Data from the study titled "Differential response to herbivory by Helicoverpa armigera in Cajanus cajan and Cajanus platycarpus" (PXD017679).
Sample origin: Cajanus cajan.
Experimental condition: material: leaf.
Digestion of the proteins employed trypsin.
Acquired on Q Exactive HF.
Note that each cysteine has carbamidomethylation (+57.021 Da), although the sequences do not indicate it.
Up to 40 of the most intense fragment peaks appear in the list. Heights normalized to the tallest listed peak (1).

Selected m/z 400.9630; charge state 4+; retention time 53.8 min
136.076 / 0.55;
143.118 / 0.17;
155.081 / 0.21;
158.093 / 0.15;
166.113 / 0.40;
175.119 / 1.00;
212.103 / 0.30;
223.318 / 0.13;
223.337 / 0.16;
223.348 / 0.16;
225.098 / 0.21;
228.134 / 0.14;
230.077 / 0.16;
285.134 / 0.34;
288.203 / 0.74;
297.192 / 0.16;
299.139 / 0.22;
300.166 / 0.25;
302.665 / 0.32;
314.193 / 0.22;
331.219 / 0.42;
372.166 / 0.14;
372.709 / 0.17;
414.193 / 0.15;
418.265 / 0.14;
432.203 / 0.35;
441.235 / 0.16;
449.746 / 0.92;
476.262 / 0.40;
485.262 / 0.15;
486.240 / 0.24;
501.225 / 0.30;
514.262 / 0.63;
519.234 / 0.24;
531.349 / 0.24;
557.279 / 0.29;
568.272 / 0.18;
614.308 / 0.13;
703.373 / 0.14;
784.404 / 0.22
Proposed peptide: FFHSIAPGGLAGDRR
How sure: 99%
Modified residues: none
Precursor mass error: -2.6 ppm
Taxon: Cajanus cajan
Stretches of unproven order: F1-H3, P7-G8, G9-D13
Interpreted peaks: internal PG (155.081) | y1-NH3 (158.093) | y2++ (166.113) | y1 (175.119) | internal PGG (212.103) | internal HS (225.098) | internal GGL (228.134) | internal FH (285.134) | y9+++ (300.166) | y2-NH3 (314.193) | y2 (331.219) | internal FHS (372.166) | y7++ (372.709) | b3-H2O (414.193) | b3 (432.203) | y9-NH3++ (441.235) | y9++ (449.746) | y10-H2O++ (476.262) | y10++ (485.262) | y4-NH3 (486.240) | b4-H2O (501.225) | b4 (519.234) | y5-NH3 (557.279) | b5-H2O (614.308) | y8-NH3 (784.404)